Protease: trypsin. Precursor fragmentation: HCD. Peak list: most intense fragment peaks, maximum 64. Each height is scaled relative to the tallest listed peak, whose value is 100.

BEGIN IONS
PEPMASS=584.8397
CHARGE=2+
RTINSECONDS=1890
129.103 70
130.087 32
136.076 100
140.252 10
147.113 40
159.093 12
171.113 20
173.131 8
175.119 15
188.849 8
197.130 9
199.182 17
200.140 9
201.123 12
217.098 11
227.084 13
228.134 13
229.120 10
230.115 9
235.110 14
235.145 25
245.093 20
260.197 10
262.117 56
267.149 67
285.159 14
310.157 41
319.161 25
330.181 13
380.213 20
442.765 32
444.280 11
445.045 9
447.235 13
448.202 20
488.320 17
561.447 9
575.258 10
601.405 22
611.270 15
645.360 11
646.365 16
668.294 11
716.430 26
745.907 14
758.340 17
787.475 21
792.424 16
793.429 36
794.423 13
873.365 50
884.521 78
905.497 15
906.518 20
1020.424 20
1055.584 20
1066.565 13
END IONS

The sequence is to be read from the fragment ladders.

The uncharged mass of the precursor at m/z 584.8397 (2+) is 1167.665 Da.

For the y series, read from the C-terminus and start from water plus a proton (19.018):
y1 175.119: +156.101 = R
y(n) 488.320: +313.201 = a gap that this step does not resolve
y(n) 601.405: +113.085 = L/I
y(n) 716.430: +115.025 = D
y(n) 787.475: +71.045 = A
y(n) 884.521: +97.046 = P
y(n) 1055.584: +171.063 = a gap, perhaps G + N
From the final y ion to the whole peptide (MH+): 113.09 = L/I

Reading from the N-terminal end, the b series starts at a proton (1.007):
b2 171.113: +170.106 = a gap, perhaps A + V, or G + L/I
b3 285.159: +114.046 = N

Given the precursor mass, the b ion at 171.113 and the y ion at 1055.584 break bonds that are 57.02 apart: G

Partial sequence: LGNPADL[313.201]R. Any L could be I.

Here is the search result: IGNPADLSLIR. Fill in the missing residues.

313.201 = SLI (calculated 313.200)
Whole peptide: calculated 1167.661 Da, measured 1167.665.

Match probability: 99%
Marked peaks:
884.521 y(8)
267.149 b(3)-H2O
442.765 y(8)++
716.430 y(6)
601.405 y(5)
787.475 y(7)
1055.584 y(10)
171.113 b(2)
488.320 y(4)
175.119 y(1)
285.159 b(3)